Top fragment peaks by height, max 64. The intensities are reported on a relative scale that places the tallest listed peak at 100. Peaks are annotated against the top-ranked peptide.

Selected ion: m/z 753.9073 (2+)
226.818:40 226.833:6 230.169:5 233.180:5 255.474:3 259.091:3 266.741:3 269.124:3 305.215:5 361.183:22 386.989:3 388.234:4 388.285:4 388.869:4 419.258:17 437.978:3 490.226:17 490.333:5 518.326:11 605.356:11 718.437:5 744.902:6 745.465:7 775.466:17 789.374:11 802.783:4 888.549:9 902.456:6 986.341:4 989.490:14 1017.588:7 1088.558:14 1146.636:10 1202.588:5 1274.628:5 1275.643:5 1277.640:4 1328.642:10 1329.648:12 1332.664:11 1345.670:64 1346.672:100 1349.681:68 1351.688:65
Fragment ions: y3 = 361.183, y4 = 490.226, y7 = 789.374, y8 = 902.456, y9 = 989.490, y10 = 1088.558, b1 = 419.258, b2 = 518.326, b3 = 605.356, b4 = 718.437, b5 = 775.466, b6 = 888.549, b7 = 1017.588, b8 = 1146.636, a2 = 490.333, p-H2O^2 = 744.902, whole tag = 305.215
Possible sequences:
1) (tmtpro)-NVSLGIEEGER, 99%
Modifications: a TMTpro tag on the N-terminus; Chemical formula: C57[13C]7H108N16[15N]2O23; Theoretical neutral mass: 1505.8010 Da; Share of listed intensity explained: 30%; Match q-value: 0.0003; Species: Bdellovibrio bacteriovorus; Observed mass: 1505.800 Da; Order not fixed by the main ion series: G9-R11

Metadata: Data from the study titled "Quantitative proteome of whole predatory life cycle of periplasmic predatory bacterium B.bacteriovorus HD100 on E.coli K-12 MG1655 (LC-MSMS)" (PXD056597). The material is from Bdellovibrio bacteriovorus HD100. Sample conditions: strain: HD100 and K-12 MG1655; material: cell pellet; genotype: wild type; medium: Ca/HEPES buffer. The peptides result from digestion with trypsin. Run on Orbitrap Fusion Lumos.